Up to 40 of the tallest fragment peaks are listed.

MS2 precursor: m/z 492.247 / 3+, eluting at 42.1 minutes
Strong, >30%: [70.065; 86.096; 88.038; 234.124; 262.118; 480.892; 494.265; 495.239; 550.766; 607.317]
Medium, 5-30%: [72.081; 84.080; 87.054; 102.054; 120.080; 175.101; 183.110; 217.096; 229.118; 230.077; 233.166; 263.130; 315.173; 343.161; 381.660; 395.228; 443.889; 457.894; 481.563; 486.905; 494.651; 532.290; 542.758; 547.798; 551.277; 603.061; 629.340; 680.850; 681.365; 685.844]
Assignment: NFLDNIEPHFTK - 99%
Matched intensity: 62%
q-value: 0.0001
Species: Methylotuvimicrobium alcaliphilum
Fragment assignments: Imm-P 70.065; Imm-K-NH3 84.080; Imm-L/I 86.096; a1 87.054; Imm-D 88.038; Imm-E 102.054; Imm-F 120.080; internal-LD 229.118; internal-DN 230.077; a2 234.124; b2 262.118; y5++ 315.173; internal-LDN 343.161; y3 395.228; y4 532.290; y9++ 550.766; y10++ 607.317; y5 629.340; y11++ 680.850

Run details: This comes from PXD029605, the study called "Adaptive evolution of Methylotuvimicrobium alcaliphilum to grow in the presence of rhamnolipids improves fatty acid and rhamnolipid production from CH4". The sample derives from Methylotuvimicrobium alcaliphilum 20Z. Conditions of this sample: material: cells; medium: Pi medium with methane. Protease for the digest: trypsin. Spectrometer: 6550 iFunnel Q-TOF LC/MS.